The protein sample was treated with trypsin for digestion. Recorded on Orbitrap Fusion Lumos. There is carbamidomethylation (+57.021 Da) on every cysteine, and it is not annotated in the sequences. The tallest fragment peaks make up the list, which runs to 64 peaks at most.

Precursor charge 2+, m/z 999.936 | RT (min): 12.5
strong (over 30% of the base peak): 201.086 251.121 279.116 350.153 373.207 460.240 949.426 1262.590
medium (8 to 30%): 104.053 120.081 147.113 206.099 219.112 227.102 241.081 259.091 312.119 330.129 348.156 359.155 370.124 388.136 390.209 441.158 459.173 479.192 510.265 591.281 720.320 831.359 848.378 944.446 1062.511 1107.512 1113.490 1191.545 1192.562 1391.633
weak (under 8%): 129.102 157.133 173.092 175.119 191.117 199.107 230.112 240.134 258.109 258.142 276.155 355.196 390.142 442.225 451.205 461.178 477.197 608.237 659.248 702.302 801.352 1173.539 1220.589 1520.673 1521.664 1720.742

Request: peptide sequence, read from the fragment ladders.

Neutral precursor mass: 1997.857 Da, from m/z 999.936 at charge 2+.

y-ion ladder, read starting at the C-terminus, from H2O plus a proton (19.018):
y1 147.113: +128.095 = K
y2 276.155: +129.042 = E
y3 373.207: +97.052 = P
y4 460.240: +87.033 = S
y5 591.281: +131.041 = M
y6 720.320: +129.039 = E
y7 848.378: +128.058 = Q
y8 949.426: +101.048 = T
y9 1062.511: +113.085 = L/I
y10 1191.545: +129.034 = E
y11 1262.590: +71.045 = A
y12 1391.633: +129.043 = E
y13 1520.673: +129.040 = E
y15 1720.742: +200.069 = a gap that may be A + E (this step gives no order)
Mass difference, last y ion to MH+: 278.12 = a gap that may be F + M (this step gives no order)

b series, N-terminal end first, starting from the mass of a proton (1.007):
b2 279.116: +278.109 = a gap that may be D + Y, or F + M (this step gives no order)
b3 350.153: +71.037 = A
b4 479.192: +129.039 = E
b5 608.237: +129.045 = E

Partial sequence: [278.109 Da]AEEEAELTQEMSPEK. Read L as L or I.

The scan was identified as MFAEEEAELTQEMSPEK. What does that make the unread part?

MF accounts for the 278.109 gap (calc. 278.109).
Calculated mass 1997.860 Da; observed 1997.857 Da.

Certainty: very strong
Assignments: 104.053 -> imm. M, 120.081 -> imm. F, 129.102 -> y1-H2O, 147.113 -> y1, 173.092 -> internal AE-CO, 191.117 -> internal FA-CO, 199.107 -> internal PE-CO, 201.086 -> internal AE, 219.112 -> internal FA, 227.102 -> internal PE, 230.112 -> internal TQ, 241.081 -> internal EE-H2O, 251.121 -> a2, 258.109 -> internal QE, 258.142 -> y2-H2O, 259.091 -> internal EE, 276.155 -> y2, 279.116 -> b2, 312.119 -> internal AEE-H2O, 330.129 -> internal AEE, 348.156 -> internal FAE, 350.153 -> b3, 355.196 -> y3-H2O, 359.155 -> internal TQE, 370.124 -> internal EEE-H2O, 373.207 -> y3, 388.136 -> internal EEE, 442.225 -> y4-H2O, 459.173 -> internal AEEE, 460.240 -> y4, 477.197 -> internal FAEE, 479.192 -> b4, 591.281 -> y5, 608.237 -> b5, 720.320 -> y6, 831.359 -> y7-NH3, 848.378 -> y7, 949.426 -> y8, 1062.511 -> y9, 1173.539 -> y10-H2O, 1191.545 -> y10, 1262.590 -> y11, 1391.633 -> y12, 1520.673 -> y13, 1521.664 -> y13 M+1, 1720.742 -> y15